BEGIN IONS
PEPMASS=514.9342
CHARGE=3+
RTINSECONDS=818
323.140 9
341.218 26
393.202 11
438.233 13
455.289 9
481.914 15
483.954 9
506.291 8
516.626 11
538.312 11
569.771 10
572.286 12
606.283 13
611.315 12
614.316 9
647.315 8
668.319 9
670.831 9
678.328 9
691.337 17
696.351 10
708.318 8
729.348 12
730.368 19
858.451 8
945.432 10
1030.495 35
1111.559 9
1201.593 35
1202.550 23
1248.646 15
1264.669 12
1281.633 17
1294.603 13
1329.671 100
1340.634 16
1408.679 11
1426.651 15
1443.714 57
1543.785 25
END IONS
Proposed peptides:
1) VNKDDIQKM(+15.99)NPPK - 0.90
Modified residues: oxidation on M9
Calculated monoisotopic mass: 1541.7872 Da
Bonds covered: 5 of 12
Order not fixed by the main ion series: D4-I6, Q7-N10, P11-K13
Assignments: y3 341.218 | y4-NH3 438.233 | y12+++ 481.914 | b6-NH3 668.319 | y7 858.451 | y10 1201.593 | b11-H2O 1281.633 | y11 1329.671 | y12 1443.714

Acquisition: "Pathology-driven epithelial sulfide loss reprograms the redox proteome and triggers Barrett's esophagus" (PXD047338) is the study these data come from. Source organism: Homo sapiens. Experimental condition: material: esophageal biopsy. The sample was digested using trypsin. Run on timsTOF Pro 2.